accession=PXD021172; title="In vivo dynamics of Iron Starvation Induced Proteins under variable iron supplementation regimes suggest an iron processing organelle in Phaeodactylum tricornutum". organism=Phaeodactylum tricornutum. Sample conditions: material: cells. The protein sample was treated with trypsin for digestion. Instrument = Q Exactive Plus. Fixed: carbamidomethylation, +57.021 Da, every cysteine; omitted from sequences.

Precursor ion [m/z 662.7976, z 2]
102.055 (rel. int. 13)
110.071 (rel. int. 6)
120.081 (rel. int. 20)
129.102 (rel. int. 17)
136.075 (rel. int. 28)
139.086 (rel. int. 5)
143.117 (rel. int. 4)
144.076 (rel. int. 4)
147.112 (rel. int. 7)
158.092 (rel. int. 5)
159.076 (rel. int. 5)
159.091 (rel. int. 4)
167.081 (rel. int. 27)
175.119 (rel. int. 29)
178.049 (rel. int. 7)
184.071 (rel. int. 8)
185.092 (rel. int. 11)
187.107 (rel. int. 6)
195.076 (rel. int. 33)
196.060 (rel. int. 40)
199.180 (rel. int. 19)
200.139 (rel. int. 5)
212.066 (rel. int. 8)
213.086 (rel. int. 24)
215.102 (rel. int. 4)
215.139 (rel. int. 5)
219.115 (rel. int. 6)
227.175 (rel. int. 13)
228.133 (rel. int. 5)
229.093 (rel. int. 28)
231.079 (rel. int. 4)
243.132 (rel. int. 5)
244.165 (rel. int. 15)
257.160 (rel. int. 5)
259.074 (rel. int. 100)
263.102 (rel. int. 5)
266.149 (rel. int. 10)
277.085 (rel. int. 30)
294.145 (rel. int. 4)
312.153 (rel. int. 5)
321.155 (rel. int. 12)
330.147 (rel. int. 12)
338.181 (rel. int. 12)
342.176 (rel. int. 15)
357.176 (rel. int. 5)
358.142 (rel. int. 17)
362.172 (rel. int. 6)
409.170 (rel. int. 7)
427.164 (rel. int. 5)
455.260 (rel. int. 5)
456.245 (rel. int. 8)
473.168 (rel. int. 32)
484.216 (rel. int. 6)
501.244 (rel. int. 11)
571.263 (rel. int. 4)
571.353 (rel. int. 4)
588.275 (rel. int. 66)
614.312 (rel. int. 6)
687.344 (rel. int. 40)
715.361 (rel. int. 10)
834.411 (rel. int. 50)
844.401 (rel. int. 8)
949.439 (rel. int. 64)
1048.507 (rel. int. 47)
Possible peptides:
1. EM[+15.9949]VDFVSYYR | 99%
Modified residues: oxidation on M2
Molecular formula: C60H85N13O19S
Calculated monoisotopic mass: 1323.5805 Da
Mass error: +0.1 ppm
Share of listed intensity explained: 61%
Annotated peaks:
b2-H2O: 259.074
y4: 588.275
y7: 949.439
y6: 834.411
y8: 1048.507
y5: 687.344
b4-H2O: 473.168
b2: 277.085
y1: 175.119
immonium Y: 136.075
b2-CH4SO: 213.086
immonium F: 120.081
b3-H2O: 358.142
a1: 102.055
y2-NH3: 321.155
y2: 338.181
y3: 501.244
internal-VS: 187.107
internal-VDF: 362.172
y3-NH3: 484.216
y1-NH3: 158.092
b3-CH4SO: 312.153
internal-DF: 263.102
internal-VD: 215.102